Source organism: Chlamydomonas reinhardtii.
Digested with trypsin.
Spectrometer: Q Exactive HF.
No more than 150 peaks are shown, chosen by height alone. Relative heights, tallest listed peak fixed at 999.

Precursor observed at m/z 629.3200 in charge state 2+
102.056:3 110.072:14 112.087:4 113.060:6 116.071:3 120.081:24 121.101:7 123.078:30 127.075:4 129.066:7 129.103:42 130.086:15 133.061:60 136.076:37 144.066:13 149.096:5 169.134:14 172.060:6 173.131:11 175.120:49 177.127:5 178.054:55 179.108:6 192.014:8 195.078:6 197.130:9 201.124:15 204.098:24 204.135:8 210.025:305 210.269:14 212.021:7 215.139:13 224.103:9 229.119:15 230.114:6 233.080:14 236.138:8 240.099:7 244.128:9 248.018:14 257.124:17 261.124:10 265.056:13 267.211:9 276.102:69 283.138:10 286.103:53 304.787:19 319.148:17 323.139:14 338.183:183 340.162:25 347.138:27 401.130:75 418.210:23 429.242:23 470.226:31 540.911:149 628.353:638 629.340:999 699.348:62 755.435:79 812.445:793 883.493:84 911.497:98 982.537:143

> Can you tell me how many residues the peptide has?
It has 11 residues.

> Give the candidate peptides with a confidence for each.
1. AGM(+15.99)AVLVFDYR [99%]

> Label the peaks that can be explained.
112.087 immonium R-NH3 | 120.081 immonium F | 129.066 b2+ | 136.076 immonium Y | 175.120 y1+ | 276.102 b3+ | 283.138 b4-CH4SO+ | 338.183 y2+ | 347.138 b4+ | 699.348 y5+ | 911.497 y7+ | 982.537 y8+

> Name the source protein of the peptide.
AB hydrolase-1 domain-containing protein (CHLRE_12g524600v5, A0A2K3D4B7), residues 109 to 119.